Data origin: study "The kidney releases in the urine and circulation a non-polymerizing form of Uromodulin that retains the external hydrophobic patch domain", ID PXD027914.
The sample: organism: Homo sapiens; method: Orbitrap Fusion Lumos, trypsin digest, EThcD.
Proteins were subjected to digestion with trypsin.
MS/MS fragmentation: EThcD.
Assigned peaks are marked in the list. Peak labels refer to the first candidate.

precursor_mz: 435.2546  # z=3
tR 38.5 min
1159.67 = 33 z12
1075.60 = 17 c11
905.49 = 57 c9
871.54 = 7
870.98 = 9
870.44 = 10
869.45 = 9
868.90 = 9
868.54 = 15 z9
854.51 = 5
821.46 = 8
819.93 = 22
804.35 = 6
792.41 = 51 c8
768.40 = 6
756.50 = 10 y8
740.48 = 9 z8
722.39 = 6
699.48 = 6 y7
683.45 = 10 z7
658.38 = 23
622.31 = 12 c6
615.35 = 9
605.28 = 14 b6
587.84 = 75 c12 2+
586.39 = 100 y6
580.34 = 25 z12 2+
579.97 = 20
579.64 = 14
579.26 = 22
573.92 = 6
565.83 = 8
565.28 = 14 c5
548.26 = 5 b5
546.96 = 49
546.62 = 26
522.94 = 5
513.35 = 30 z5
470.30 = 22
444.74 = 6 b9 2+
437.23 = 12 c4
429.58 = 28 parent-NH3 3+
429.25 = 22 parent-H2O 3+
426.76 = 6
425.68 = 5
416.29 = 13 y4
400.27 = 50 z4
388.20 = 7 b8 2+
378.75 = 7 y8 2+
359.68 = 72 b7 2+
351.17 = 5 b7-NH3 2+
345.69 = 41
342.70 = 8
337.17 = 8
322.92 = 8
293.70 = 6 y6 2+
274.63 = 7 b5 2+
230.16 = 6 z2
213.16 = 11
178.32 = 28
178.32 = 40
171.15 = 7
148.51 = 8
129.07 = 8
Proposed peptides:
1. QHPGQGIGLAVVK | high
PTMs: none
Explained intensity: 60%
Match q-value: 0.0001
Precursor neutral mass: 1302.742 Da
Stretches of unproven order: H2-G4, A10-V11